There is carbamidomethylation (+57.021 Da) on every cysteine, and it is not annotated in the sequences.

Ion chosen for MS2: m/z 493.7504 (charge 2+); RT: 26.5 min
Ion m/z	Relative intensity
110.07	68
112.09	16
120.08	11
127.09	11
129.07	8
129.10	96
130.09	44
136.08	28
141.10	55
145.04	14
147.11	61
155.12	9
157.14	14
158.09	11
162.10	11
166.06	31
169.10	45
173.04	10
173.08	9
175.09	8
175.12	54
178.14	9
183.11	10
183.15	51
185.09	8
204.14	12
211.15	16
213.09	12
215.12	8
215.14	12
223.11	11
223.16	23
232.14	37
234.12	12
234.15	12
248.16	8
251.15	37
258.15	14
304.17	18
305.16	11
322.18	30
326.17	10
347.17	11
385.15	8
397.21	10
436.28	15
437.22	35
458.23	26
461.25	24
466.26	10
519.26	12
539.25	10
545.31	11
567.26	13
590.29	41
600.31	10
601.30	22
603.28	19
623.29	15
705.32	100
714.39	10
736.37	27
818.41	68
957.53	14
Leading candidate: APIDEGTQR (0.99)
Modifications: none
Formula: C40H67N13O16
Peak identities:
mz,ion
112.09,Imm-R-NH3
141.10,a2
158.09,y1-NH3
169.10,b2
175.12,y1
326.17,int PID
397.21,b4
458.23,y8 2+
461.25,y4
590.29,y5
705.32,y6
818.41,y7

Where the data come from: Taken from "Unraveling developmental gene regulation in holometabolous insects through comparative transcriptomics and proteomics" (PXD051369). The sample material stems from Bombyx mori. Conditions of this sample: material: whole animal; time: egg, freshly laid (white); stage: egg. Peptides were generated by digestion with trypsin. The mass spectrometer used was Orbitrap Exploris 480, with HCD as the fragmentation method.